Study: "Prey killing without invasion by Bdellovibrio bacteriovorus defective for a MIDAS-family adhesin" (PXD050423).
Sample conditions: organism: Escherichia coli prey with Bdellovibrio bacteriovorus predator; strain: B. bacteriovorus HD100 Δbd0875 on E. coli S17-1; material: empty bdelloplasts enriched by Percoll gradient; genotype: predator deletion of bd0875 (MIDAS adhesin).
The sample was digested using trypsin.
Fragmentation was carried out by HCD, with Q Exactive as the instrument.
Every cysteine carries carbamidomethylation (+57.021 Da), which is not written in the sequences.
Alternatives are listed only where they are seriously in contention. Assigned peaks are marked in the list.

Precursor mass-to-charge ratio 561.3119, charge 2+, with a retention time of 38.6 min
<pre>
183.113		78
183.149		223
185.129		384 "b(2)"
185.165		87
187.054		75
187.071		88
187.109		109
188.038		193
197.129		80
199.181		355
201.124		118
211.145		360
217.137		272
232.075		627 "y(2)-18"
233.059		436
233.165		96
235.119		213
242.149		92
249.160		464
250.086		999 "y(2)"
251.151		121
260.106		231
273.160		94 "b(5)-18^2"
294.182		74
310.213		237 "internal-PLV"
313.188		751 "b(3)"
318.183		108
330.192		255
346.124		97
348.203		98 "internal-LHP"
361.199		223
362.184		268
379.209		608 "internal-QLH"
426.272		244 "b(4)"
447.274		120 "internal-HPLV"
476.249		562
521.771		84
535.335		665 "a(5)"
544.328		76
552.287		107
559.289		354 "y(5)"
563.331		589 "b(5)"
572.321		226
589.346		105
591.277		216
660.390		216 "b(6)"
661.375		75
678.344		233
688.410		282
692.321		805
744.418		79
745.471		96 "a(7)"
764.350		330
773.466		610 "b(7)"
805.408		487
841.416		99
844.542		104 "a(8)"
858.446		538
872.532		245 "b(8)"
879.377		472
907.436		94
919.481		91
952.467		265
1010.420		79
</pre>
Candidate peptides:
- AIQLHPLVCA | 0.99
Mods: only the fixed ones; Calculated monoisotopic mass: 1120.6063 Da; Cleavages seen: 7 of 9; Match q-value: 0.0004; Observed mass: 1120.609 Da; Peptide ends: one end was not made by the enzyme